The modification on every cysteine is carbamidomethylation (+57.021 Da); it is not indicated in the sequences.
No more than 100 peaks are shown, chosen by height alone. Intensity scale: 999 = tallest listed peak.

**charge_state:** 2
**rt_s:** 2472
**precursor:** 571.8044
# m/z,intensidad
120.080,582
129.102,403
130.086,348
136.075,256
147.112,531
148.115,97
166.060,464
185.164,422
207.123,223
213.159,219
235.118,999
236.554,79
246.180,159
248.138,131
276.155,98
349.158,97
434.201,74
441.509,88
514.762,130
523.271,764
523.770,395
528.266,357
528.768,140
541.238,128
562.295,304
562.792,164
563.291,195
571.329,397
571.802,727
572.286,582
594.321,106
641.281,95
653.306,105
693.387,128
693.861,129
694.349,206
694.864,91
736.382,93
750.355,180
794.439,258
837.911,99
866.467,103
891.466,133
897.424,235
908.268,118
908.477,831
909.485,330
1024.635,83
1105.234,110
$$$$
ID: PHNTVSNFVK
Probability correct: 0.90
Modifications: none; Theoretical neutral mass: 1141.5880 Da; Mass error: +5.5 ppm; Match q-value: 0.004; From protein: Serine/threonine-protein phosphatase 2A regulatory subunit rsa-1 (rsa-1, O02217); Location: 105-114; Protein's organism: Caenorhabditis elegans; Peptide ends: one end was not made by the enzyme; Stretches of unproven order: S6-N7
Assignments:
147.112 → y1
246.180 → y2
594.321 → y5
693.387 → y6
794.439 → y7
908.477 → y8
523.271 → y9++
235.118 → b2
349.158 → b3
750.355 → b7
897.424 → b8
129.102 → y1-H2O
130.086 → y1-NH3
514.762 → y9-NH3++
207.123 → a2
563.291 → prec-NH3++
571.802 → prec++
120.080 → imm F
148.115 → y1 iso1
523.770 → y9++ iso1
909.485 → y8 iso1

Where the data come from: Derived from Caenorhabditis elegans. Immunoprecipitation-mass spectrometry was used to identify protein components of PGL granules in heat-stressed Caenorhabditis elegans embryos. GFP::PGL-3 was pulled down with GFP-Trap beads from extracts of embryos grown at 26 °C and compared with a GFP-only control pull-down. The sample: material: embryos; treatment: heat stress (26 °C); extract: GFP-Trap immunoprecipitation. For digestion, trypsin was used. Peptides were fragmented with HCD and the spectra were recorded on Orbitrap Exploris 480.